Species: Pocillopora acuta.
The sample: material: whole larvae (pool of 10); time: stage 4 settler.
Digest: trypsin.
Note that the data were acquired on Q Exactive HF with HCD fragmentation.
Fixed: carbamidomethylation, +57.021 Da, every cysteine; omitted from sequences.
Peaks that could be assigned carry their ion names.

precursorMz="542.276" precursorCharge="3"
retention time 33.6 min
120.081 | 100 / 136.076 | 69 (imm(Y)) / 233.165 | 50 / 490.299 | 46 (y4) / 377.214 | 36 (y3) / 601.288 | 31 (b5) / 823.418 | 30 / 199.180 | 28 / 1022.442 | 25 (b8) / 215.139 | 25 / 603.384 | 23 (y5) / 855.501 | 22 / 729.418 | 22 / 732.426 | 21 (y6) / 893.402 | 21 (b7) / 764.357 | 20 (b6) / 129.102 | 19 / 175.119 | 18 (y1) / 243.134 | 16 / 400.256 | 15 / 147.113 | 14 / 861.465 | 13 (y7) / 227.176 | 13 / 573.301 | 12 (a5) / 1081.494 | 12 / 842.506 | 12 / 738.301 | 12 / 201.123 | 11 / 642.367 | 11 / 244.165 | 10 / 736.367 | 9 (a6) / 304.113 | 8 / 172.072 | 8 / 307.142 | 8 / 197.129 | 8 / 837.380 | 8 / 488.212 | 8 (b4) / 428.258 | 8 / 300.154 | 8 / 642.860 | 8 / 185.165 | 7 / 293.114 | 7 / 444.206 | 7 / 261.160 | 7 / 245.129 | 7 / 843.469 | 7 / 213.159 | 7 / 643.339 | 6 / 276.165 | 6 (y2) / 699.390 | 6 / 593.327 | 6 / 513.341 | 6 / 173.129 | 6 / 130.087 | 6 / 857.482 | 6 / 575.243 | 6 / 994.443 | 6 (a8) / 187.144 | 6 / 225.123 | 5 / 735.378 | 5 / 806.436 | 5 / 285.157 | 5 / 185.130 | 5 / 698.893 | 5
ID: ERDSIYEELLTTR
Assignment confidence: secure, 99%
Other contenders: none
Intensity explained: 37% | Backbone bonds with an ion: 9 of 12 | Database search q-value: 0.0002 | Protein: Rootletin-like coiled-coil domain-containing protein (pdam_00009995, A0A3M6V0K0) | Location: 862-874 | Measured neutral mass: 1623.806 Da | Residues the ladder does not order: E1-S4